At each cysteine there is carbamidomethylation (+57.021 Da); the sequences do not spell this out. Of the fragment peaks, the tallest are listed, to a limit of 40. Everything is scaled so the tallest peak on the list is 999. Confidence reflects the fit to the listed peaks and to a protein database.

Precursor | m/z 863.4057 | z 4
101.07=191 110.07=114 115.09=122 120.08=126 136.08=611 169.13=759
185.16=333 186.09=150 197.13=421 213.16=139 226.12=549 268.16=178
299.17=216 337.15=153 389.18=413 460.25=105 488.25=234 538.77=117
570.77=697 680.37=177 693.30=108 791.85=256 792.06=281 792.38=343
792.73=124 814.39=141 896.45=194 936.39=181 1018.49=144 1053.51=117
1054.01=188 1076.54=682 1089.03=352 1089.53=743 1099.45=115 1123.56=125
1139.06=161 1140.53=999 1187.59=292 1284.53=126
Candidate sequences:
1. LGQCYADQYGQLNAIQPQYVPM[Oxidation]TDLQYTR [90%]
PTMs: oxidation on M22; Precursor mass error: -2.4 ppm; Neutral mass: 3449.594 Da; Order not fixed by the main ion series: L1-Q3, C4-A6, D7-Q8, G10-Q11, L12-Q16, P17-V20, P21-M22, T23-D24, L25-R29
Annotated peaks:
Imm-Q	101.07
Imm-Y	136.08
b3	299.17
int PQY	389.18
int PQYV	488.25
y9-CH4SO 2+	538.77
y9 2+	570.77
y5	680.37
b6	693.30
y13 2+	814.39
y7	896.45
b8	936.39
y17-H2O 2+	1018.49
y9-CH4SO	1076.54
b9	1099.45
y19-H2O 2+	1139.06
y9	1140.53
b11	1284.53

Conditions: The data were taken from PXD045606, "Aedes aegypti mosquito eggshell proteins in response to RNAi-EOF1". The sample material stems from Aedes aegypti aegypti. The sample: material: eggshell from mature ovarian follicles; extract: 6 M guanidine hydrochloride extraction, gel band; time: 4 days after blood meal. Digestion protease: trypsin. For these measurements the instrument was Q Exactive Plus.